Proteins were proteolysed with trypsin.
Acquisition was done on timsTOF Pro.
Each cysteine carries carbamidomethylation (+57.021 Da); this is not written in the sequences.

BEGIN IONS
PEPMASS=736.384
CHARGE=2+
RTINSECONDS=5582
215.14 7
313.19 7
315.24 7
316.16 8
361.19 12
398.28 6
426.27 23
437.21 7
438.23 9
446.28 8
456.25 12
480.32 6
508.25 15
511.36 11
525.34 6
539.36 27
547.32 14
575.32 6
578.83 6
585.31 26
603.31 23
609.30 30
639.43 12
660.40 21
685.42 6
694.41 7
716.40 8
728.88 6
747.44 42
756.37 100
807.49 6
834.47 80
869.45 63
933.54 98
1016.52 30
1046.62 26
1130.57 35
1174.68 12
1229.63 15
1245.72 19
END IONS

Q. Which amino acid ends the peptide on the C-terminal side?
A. Arginine, i.e. R.

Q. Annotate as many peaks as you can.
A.
a2: 215.14
int. VNF: 361.19
y3: 437.21
b4-H2O: 438.23
b4: 456.25
y4: 508.25
a5: 575.32
b5-H2O: 585.31
b5: 603.31
y5: 609.30
b6: 716.40
y6: 756.37
y7: 869.45
y8: 1016.52
y9: 1130.57
y10: 1229.63

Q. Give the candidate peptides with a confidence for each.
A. {"EIVNFIFTAFDR": "99%"}

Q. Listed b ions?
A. b4, b5 and b6.

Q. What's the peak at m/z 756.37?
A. The m/z 756.37 peak is y6, meaning the last 6 residues (FTAFDR), charge 1+.